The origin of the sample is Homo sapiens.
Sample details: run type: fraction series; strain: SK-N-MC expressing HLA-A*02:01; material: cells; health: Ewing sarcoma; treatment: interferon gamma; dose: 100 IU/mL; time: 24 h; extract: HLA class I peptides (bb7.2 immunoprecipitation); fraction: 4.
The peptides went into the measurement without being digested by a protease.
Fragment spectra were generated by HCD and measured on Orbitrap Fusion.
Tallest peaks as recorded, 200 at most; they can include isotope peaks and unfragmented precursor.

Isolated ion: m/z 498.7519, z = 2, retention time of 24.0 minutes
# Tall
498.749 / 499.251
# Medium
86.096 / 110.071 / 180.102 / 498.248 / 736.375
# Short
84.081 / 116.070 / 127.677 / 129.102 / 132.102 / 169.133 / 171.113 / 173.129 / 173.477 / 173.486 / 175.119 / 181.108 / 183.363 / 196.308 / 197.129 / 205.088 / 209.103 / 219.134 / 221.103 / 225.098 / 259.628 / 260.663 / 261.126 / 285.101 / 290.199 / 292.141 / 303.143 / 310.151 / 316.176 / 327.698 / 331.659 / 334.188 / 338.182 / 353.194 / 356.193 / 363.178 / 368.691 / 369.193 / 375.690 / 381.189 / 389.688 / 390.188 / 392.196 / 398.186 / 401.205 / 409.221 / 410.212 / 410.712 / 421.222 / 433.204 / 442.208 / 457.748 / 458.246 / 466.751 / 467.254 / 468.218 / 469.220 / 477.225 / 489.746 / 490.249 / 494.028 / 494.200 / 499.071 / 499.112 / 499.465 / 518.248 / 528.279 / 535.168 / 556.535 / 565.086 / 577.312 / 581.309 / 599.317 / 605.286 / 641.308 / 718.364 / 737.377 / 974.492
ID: LM(ox)HATAHSL
Confidence: 99%
Modified residues: oxidation on M2
Theoretical neutral mass: 995.4859 Da
Bond coverage: 7 of 8
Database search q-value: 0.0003
Source protein: DNA mismatch repair protein Msh6 (MSH6, P52701)
Position in protein: 1201-1209
Species: Homo sapiens
Stretches of unproven order: T5-A6
Marked peaks:
132.102,y1
219.134,y2
356.193,y3
528.279,y5
599.317,y6
736.375,y7
368.691,y7(2+)
442.208,y8(2+)
261.126,b2
398.186,b3
469.220,b4
641.308,b6
389.688,b7(2+)
433.204,b8(2+)
338.182,y3-18
409.221,y4-18
581.309,y6-18
718.364,y7-18
410.212,y8-64(2+)
197.129,b2-64
334.188,b3-64
577.312,b6-64
466.751,p-64(2+)
489.746,p-18(2+)
498.749,p(2+)
181.108,int. HA-28
209.103,int. HA
225.098,int. HS
285.101,int. M(ox)H
292.141,int. HAT-18
310.151,int. HAT
381.189,int. HATA
86.096,immonium L/I
110.071,immonium H
369.193,y7(2+) 13C
390.188,b7(2+) 13C
410.712,y8-64(2+) 13C
467.254,p-64(2+) 13C
490.249,p-18(2+) 13C
499.251,p(2+) 13C
737.377,y7 13C